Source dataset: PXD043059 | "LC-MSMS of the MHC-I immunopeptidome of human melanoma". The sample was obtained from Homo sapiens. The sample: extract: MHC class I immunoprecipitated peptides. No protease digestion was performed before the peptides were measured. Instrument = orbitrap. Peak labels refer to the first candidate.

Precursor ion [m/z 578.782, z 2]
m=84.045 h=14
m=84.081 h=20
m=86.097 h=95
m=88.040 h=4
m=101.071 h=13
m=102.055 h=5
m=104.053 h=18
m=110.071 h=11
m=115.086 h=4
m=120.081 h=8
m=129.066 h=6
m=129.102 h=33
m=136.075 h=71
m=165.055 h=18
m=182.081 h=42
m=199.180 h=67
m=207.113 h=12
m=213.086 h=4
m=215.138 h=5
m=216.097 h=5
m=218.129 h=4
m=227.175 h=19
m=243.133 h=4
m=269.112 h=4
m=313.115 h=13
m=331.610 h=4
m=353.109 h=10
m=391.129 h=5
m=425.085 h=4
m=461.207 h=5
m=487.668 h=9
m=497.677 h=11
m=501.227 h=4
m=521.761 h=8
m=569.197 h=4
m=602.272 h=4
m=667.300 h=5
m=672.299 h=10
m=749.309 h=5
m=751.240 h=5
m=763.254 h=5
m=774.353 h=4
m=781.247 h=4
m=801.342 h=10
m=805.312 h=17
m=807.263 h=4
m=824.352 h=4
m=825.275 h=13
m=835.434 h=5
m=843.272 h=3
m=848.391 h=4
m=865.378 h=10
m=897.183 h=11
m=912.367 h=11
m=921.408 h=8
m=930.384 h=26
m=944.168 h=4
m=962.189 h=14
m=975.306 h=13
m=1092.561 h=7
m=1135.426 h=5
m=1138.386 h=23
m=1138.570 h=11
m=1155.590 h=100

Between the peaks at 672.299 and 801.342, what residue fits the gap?
Gap: 129.043 | Match: glutamate (E) | Residue mass: 129.043

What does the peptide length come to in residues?
9 residues in total.

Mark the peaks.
{"L/I immonium": 86.097, "Y immonium": 136.075, "a2+": 199.180, "y1+": 182.081, "y7+": 930.384, "K-NH3 immonium": 84.081, "b2+": 227.175, "M immonium": 104.053, "E-H2O immonium": 84.045, "y7-H2O+": 912.367, "y5+": 672.299, "y6+": 801.342, "int. LE-CO": 215.138, "E immonium": 102.055, "int. NT": 216.097, "int. LE": 243.133, "int. EEKN": 501.227}

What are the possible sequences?
LLEEKNTM[+15.9949]Y
Confidence: high